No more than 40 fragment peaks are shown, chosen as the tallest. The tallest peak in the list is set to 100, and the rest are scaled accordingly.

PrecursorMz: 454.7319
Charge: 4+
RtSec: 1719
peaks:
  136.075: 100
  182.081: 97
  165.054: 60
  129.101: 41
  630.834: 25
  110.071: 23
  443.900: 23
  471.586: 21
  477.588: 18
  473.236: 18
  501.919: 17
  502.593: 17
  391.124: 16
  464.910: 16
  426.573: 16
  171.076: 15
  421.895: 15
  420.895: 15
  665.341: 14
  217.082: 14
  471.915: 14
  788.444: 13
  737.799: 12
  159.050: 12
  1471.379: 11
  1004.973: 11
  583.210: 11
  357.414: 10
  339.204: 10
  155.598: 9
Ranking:
- TDKQPLQKPSHC[Carbamidomethyl]TIY [85%]
Modifications: carbamidomethylation on C12 | Elemental formula: C79H126N22O25S | From protein: Leucine--tRNA ligase, cytoplasmic (LARS1, Q9P2J5) | Residues: 925-939 | Measured neutral mass: 1814.898 Da
Ion assignments: 182.081 y_1+ +Y, 217.082 b_2+ +TD, 473.236 b_4+ +KQ, 630.834 b_11++, 420.895 b_11+++, 339.204 int(QPL), 110.071 immonium H, 136.075 immonium Y

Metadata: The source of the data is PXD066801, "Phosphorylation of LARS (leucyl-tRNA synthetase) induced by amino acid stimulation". The biological source of the sample is Homo sapiens. Enzymatic digestion was performed using trypsin. The data come from Orbitrap Eclipse.